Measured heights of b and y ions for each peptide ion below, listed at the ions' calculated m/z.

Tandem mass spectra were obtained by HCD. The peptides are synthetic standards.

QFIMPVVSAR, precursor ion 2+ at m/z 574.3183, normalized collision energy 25
ion 175.119: 20 <y1+>
ion 276.134: 173 <b2+>
ion 314.692: 220 <y6++>
ion 333.188: 65 <y3+>
ion 380.213: 114 <y7++>
ion 389.218: 184 <b3+>
ion 432.257: 61 <y4+>
ion 520.259: 42 <b4+>
ion 531.325: 30 <y5+>
ion 628.378: 1000 <y6+>
ion 759.418: 354 <y7+>
ion 872.502: 366 <y8+>
ion 1019.571: 36 <y9+>

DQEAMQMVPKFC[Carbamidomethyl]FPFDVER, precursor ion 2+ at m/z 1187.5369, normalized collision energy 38
ion 175.119: 303 <y1+>
ion 244.093: 618 <b2+>
ion 304.162: 20 <y2+>
ion 373.135: 561 <b3+>
ion 403.230: 606 <y3+>
ion 444.173: 631 <b4+>
ion 518.257: 79 <y4+>
ion 575.213: 262 <b5+>
ion 703.272: 180 <b6+>
ion 721.350: 72 <y11++>
ion 762.378: 356 <y6+>
ion 834.312: 117 <b7+>
ion 909.446: 152 <y7+>
ion 1069.477: 199 <y8+>
ion 1216.546: 194 <y9+>
ion 1344.641: 24 <y10+>
ion 1441.693: 1000 <y11+>
ion 1540.762: 126 <y12+>
ion 1671.802: 73 <y13+>

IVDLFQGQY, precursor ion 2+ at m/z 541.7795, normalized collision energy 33
ion 182.081: 997 <y1+>
ion 213.160: 323 <b2+>
ion 310.140: 93 <y2+>
ion 328.187: 1000 <b3+>
ion 441.271: 294 <b4+>
ion 588.339: 161 <b5+>
ion 716.398: 58 <b6+>
ion 773.419: 75 <b7+>

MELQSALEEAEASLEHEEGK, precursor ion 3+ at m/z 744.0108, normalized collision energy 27
ion 147.113: 51 <y1+>
ion 204.134: 117 <y2+>
ion 261.090: 1000 <b2+>
ion 333.177: 57 <y3+>
ion 374.174: 216 <b3+>
ion 462.219: 72 <y4+>
ion 502.233: 113 <b4+>
ion 564.762: 50 <y10++>
ion 589.265: 47 <b5+>
ion 599.278: 150 <y5+>
ion 600.281: 72 <y11++>
ion 664.802: 114 <y12++>
ion 728.321: 125 <y6+>
ion 729.323: 191 <y13++>
ion 785.865: 261 <y14++>
ion 821.384: 246 <y15++>
ion 841.405: 95 <y7+>
ion 864.900: 983 <y16++>
ion 928.437: 143 <y8+>
ion 928.929: 413 <y17++>
ion 985.471: 868 <y18++>
ion 999.474: 142 <y9+>
ion 1031.471: 51 <b9+>
ion 1049.992: 248 <y19++>
ion 1128.517: 92 <y10+>
ion 1199.554: 92 <y11+>
ion 1328.596: 60 <y12+>
ion 1457.639: 59 <y13+>

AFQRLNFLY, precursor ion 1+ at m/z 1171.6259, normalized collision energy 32
ion 219.113: 321 <b2+>
ion 295.165: 106 <y2+>
ion 347.171: 475 <b3+>
ion 503.272: 1000 <b4+>
ion 616.357: 310 <b5+>
ion 730.399: 475 <b6+>
ion 825.462: 310 <y6+>
ion 877.468: 545 <b7+>
ion 953.520: 170 <y7+>
ion 990.552: 954 <b8+>
ion 1100.589: 99 <y8+>

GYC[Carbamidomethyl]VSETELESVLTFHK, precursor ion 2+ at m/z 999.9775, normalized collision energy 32
ion 147.113: 245 <y1+>
ion 221.092: 240 <b2+>
ion 284.172: 237 <y2+>
ion 381.123: 1000 <b3+>
ion 532.288: 360 <y4+>
ion 645.372: 225 <y5+>
ion 831.472: 338 <y7+>
ion 960.515: 305 <y8+>
ion 1073.599: 557 <y9+>
ion 1303.689: 316 <y11+>
ion 1432.732: 403 <y12+>
ion 1519.764: 951 <y13+>

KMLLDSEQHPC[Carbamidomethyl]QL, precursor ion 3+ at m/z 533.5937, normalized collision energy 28
ion 132.102: 451 <y1+>
ion 260.143: 47 <b2+>
ion 301.173: 48 <b5++>
ion 344.689: 33 <b6++>
ion 373.227: 209 <b3+>
ion 409.210: 28 <b7++>
ion 473.239: 23 <b8++>
ion 486.311: 213 <b4+>
ion 517.244: 39 <y4+>
ion 541.769: 212 <b9++>
ion 590.295: 48 <b10++>
ion 601.338: 391 <b5+>
ion 670.310: 986 <b11++>
ion 670.319: 986 <y11++>
ion 688.370: 156 <b6+>
ion 734.340: 1000 <b12++>
ion 782.361: 23 <y6+>
ion 817.412: 94 <b7+>
ion 945.471: 66 <b8+>
ion 1082.530: 122 <b9+>

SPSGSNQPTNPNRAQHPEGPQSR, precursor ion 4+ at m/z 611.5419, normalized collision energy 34
ion 175.119: 52 <y1+>
ion 185.092: 393 <b2+>
ion 272.124: 124 <b3+>
ion 385.693: 845 <y7++>
ion 416.178: 57 <b5+>
ion 454.223: 67 <y8++>
ion 544.284: 376 <y5+>
ion 595.963: 679 <y16+++>
ion 638.649: 78 <y17+++>
ion 658.279: 93 <b7+>
ion 673.326: 167 <y6+>
ion 676.663: 96 <y18+++>
ion 705.674: 168 <y19+++>
ion 724.681: 411 <y20+++>
ion 737.369: 473 <y13++>
ion 753.692: 1000 <y21+++>
ion 768.861: 70 <b15++>
ion 770.379: 545 <y7+>
ion 794.390: 176 <y14++>
ion 837.391: 115 <b16++>
ion 844.914: 129 <y15++>
ion 893.441: 996 <y16++>

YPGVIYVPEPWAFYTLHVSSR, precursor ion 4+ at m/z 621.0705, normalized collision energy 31
ion 175.119: 175 <y1+>
ion 293.159: 238 <y5++>
ion 318.145: 94 <b3+>
ion 349.183: 300 <y3+>
ion 349.701: 64 <y6++>
ion 417.213: 171 <b4+>
ion 448.251: 315 <y4+>
ion 481.756: 161 <y8++>
ion 488.586: 822 <y12+++>
ion 530.297: 484 <b5+>
ion 555.291: 376 <y9++>
ion 585.310: 462 <y5+>
ion 590.809: 631 <y10++>
ion 683.849: 344 <y11++>
ion 693.361: 513 <b6+>
ion 698.394: 163 <y6+>
ion 732.375: 1000 <y12++>
ion 792.429: 804 <b7+>
ion 799.442: 395 <y7+>
ion 845.423: 114 <y14++>
ion 962.505: 384 <y8+>
ion 1018.524: 336 <b9+>
ion 1109.574: 315 <y9+>
ion 1110.562: 198 <b19++>
ion 1180.611: 352 <y10+>
ion 1366.690: 60 <y11+>

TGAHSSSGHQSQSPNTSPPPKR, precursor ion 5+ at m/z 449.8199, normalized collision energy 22
ion 159.076: 32 <b2+>
ion 175.119: 35 <y1+>
ion 249.163: 80 <y4++>
ion 297.690: 658 <y5++>
ion 317.474: 55 <b10+++>
ion 331.854: 899 <y9+++>
ion 341.206: 202 <y6++>
ion 346.485: 65 <b11+++>
ion 360.865: 91 <y10+++>
ion 367.172: 53 <b4+>
ion 389.171: 183 <b12+++>
ion 391.730: 144 <y7++>
ion 400.267: 123 <y3+>
ion 411.678: 33 <b9++>
ion 418.182: 250 <b13+++>
ion 448.751: 311 <y8++>
ion 475.707: 54 <b10++>
ion 488.547: 76 <b15+++>
ion 497.277: 1000 <y9++>
ion 519.223: 149 <b11++>
ion 522.229: 130 <b16+++>
ion 540.793: 208 <y10++>
ion 568.952: 30 <y16+++>
ion 583.253: 601 <b12++>
ion 594.372: 966 <y5+>
ion 626.769: 739 <b13++>
ion 628.269: 44 <b7+>
ion 648.339: 44 <y12++>
ion 681.404: 135 <y6+>
ion 732.317: 104 <b15++>
ion 782.452: 50 <y7+>
ion 822.349: 25 <b9+>
ion 896.495: 21 <y8+>

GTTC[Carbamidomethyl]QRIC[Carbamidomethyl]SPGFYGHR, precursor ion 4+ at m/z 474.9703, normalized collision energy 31
ion 156.593: 22 <y2++>
ion 159.076: 201 <b2+>
ion 175.119: 251 <y1+>
ion 266.635: 288 <y4++>
ion 312.178: 108 <y2+>
ion 340.169: 103 <y5++>
ion 369.199: 1000 <y3+>
ion 417.206: 393 <y7++>
ion 460.722: 41 <y8++>
ion 493.242: 127 <y12+++>
ion 532.263: 906 <y4+>
ion 546.586: 74 <y13+++>
ion 581.261: 31 <b10++>
ion 675.330: 83 <y11++>
ion 679.331: 261 <y5+>
ion 736.353: 511 <y6+>
ion 739.359: 283 <y12++>
ion 819.375: 106 <y13++>
ion 833.405: 414 <y7+>
ion 920.422: 88 <y15++>
ion 920.437: 88 <y8+>